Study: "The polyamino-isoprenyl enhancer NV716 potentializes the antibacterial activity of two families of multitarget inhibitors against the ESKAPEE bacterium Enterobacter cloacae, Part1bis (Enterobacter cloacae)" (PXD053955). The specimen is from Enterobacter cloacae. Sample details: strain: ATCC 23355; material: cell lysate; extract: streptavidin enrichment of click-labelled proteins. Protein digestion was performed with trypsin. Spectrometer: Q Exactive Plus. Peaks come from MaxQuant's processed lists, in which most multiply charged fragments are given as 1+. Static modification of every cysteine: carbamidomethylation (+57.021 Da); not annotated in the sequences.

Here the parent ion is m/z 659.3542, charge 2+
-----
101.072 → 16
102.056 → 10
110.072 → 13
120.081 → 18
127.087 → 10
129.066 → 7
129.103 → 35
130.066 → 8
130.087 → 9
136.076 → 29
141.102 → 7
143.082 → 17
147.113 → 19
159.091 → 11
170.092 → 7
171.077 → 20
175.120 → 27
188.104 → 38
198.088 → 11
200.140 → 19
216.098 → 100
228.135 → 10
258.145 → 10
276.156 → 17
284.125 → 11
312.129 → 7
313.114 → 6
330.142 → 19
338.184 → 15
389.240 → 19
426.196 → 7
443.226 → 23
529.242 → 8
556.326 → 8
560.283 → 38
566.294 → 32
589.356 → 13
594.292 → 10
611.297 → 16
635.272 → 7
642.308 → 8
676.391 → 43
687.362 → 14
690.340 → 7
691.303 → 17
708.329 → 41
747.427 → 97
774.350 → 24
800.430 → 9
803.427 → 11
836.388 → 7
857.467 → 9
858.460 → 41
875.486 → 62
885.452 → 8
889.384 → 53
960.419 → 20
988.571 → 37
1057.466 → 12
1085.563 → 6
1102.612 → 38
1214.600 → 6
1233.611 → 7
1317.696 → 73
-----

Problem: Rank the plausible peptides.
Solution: {"NTNLQASSLLEK": "99%"}

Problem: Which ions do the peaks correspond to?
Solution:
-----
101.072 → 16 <imm(Q)>
102.056 → 10 <imm(E)>
110.072 → 13 <n/a>
120.081 → 18 <n/a>
127.087 → 10 <n/a>
129.066 → 7 <n/a>
129.103 → 35 <y1-H2O+>
130.066 → 8 <n/a>
130.087 → 9 <y1-NH3+>
136.076 → 29 <n/a>
141.102 → 7 <n/a>
143.082 → 17 <n/a>
147.113 → 19 <y1+>
159.091 → 11 <n/a>
170.092 → 7 <n/a>
171.077 → 20 <n/a>
175.120 → 27 <n/a>
188.104 → 38 <a2+>
198.088 → 11 <b2-H2O+>
200.140 → 19 <int(NL-CO)>
216.098 → 100 <b2+>
228.135 → 10 <int(NL)>
258.145 → 10 <y2-H2O+>
276.156 → 17 <y2+>
284.125 → 11 <n/a>
312.129 → 7 <b3-H2O+>
313.114 → 6 <b3-NH3+>
330.142 → 19 <b3+>
338.184 → 15 <n/a>
389.240 → 19 <y3+>
426.196 → 7 <b4-NH3+>
443.226 → 23 <b4+>
529.242 → 8 <n/a>
556.326 → 8 <n/a>
560.283 → 38 <n/a>
566.294 → 32 <n/a>
589.356 → 13 <y5+>
594.292 → 10 <n/a>
611.297 → 16 <n/a>
635.272 → 7 <n/a>
642.308 → 8 <n/a>
676.391 → 43 <y6+>
687.362 → 14 <n/a>
690.340 → 7 <n/a>
691.303 → 17 <n/a>
708.329 → 41 <n/a>
747.427 → 97 <y7+>
774.350 → 24 <n/a>
800.430 → 9 <n/a>
803.427 → 11 <n/a>
836.388 → 7 <n/a>
857.467 → 9 <y8-H2O+>
858.460 → 41 <y8-NH3+>
875.486 → 62 <y8+>
885.452 → 8 <n/a>
889.384 → 53 <n/a>
960.419 → 20 <n/a>
988.571 → 37 <y9+>
1057.466 → 12 <n/a>
1085.563 → 6 <n/a>
1102.612 → 38 <y10+>
1214.600 → 6 <n/a>
1233.611 → 7 <n/a>
1317.696 → 73 <p+>
-----

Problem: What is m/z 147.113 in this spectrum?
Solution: m/z 147.113 is labelled y1+, which refers to the last residue (K), charge 1+.

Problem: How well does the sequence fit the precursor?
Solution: With a calculated m/z of 659.3541, the error comes to +0.2 ppm.

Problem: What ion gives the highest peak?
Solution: That peak, m/z 216.098, is b2+: the first 2 residues (NT), charge 1+.